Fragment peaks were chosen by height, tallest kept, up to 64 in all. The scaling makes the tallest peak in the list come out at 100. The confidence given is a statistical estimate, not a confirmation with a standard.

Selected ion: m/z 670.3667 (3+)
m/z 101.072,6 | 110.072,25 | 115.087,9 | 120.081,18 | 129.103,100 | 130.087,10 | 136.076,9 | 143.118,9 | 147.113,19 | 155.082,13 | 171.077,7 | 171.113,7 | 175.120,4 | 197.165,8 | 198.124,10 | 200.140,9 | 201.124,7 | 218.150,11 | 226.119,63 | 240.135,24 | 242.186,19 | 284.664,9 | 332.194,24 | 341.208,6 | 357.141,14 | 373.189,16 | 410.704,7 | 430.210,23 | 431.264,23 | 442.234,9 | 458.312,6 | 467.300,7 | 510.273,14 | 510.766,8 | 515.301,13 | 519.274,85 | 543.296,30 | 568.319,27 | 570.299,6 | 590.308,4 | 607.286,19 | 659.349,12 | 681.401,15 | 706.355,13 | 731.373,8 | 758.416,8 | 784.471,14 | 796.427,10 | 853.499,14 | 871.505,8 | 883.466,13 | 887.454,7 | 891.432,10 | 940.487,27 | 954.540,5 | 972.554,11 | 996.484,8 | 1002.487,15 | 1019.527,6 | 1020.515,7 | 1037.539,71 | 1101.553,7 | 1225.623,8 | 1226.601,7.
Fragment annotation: 101.072 -> Imm-Q | 110.072 -> Imm-H | 120.081 -> Imm-F | 129.103 -> y1-H2O | 130.087 -> y1-NH3 | 143.118 -> int. GI-CO | 147.113 -> y1 | 155.082 -> int. PG | 171.113 -> int. GI | 198.124 -> int. PQ-CO | 200.140 -> y2-H2O | 201.124 -> y2-NH3 | 218.150 -> y2 | 226.119 -> int. PQ | 242.186 -> b2 | 284.664 -> y5^2 | 332.194 -> y3 | 341.208 -> y6^2 | 357.141 -> int. PGSD | 373.189 -> int. PQF | 430.210 -> int. PQFG | 431.264 -> y4 | 442.234 -> y8^2 | 467.300 -> b4 | 510.273 -> y10-H2O^2 | 510.766 -> y10-NH3^2 | 519.274 -> y10^2 | 543.296 -> int. PQFGI | 568.319 -> y5 | 607.286 -> int. PGSDLH | 681.401 -> y6 | 784.471 -> b7 | 796.427 -> y7 | 853.499 -> b8-H2O | 871.505 -> b8 | 883.466 -> y8 | 940.487 -> y9 | 954.540 -> b9-H2O | 972.554 -> b9 | 1019.527 -> y10-H2O | 1020.515 -> y10-NH3 | 1037.539 -> y10 | 1225.623 -> y12
Putative peptide: KLPQFGISTPGSDLHVNAK
Est. probability: 99%
Mods: none; Precursor mass error: +2.0 ppm; Share of listed intensity explained: 82%; Bond coverage: 14 of 18; From protein: Neuroblast differentiation-associated protein AHNAK (AHNAK, Q09666); Position in protein: 5407-5425; Precursor neutral mass: 2008.078 Da; Residues the ladder does not order: K1-L2, P3-Q4, F5-I7

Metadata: The origin of the sample is Homo sapiens. Sample details: material: brain tumor tissue; clinical group: meningioma. The digest was prepared with trypsin. The fragmentation method was HCD, and the measurements were made on Q Exactive.